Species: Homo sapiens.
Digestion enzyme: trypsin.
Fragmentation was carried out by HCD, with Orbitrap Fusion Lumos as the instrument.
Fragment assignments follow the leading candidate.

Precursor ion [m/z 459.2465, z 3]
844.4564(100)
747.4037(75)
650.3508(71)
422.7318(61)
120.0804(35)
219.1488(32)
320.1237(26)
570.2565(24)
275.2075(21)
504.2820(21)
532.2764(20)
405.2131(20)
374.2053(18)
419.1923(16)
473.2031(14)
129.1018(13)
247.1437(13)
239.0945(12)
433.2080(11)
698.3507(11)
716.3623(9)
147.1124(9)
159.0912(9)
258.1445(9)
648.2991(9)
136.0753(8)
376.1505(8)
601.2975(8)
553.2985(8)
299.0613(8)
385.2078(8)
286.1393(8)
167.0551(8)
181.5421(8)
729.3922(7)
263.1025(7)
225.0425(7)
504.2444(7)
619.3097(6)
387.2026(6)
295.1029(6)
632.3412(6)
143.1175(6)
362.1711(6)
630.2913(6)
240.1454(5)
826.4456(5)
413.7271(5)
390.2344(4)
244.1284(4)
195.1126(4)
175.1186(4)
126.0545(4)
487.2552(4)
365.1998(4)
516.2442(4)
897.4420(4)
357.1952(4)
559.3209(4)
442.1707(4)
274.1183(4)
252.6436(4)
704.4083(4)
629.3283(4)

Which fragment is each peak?
147.1124: y1 +K, 275.2075: y2 +K, 390.2344: y3 +D, 553.2985: y4 +Y, 650.3508: y5 +P, 747.4037: y6 +P, 374.2053: y6²⁺, 844.4564: y7 +P, 422.7318: y7²⁺, 247.1437: b2 +VF, 362.1711: b3 +D, 419.1923: b4 +G, 532.2764: b5 +I, 629.3283: b6 +P, 129.1018: y1-H2O, 632.3412: y5-H2O, 729.3922: y6-H2O, 365.1998: y6-H2O²⁺, 826.4456: y7-H2O, 413.7271: y7-H2O²⁺, 219.1488: a2, 504.2820: a5, 195.1126: int PP, 244.1284: int DK, 263.1025: int FD, 286.1393: int DGI, 320.1237: int FDG, 376.1505: int PYD, 433.2080: int FDGI, 473.2031: int PPYD, 504.2444: int PYDK, 570.2565: int PPPYD, 601.2975: int PPYDK, 698.3507: int PPPYDK, 120.0804: immonium F, 136.0753: immonium Y

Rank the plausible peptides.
{"VFDGIPPPYDKK": "99%"}

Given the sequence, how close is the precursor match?
From the calculated m/z, 459.2467, an error of -0.5 ppm follows.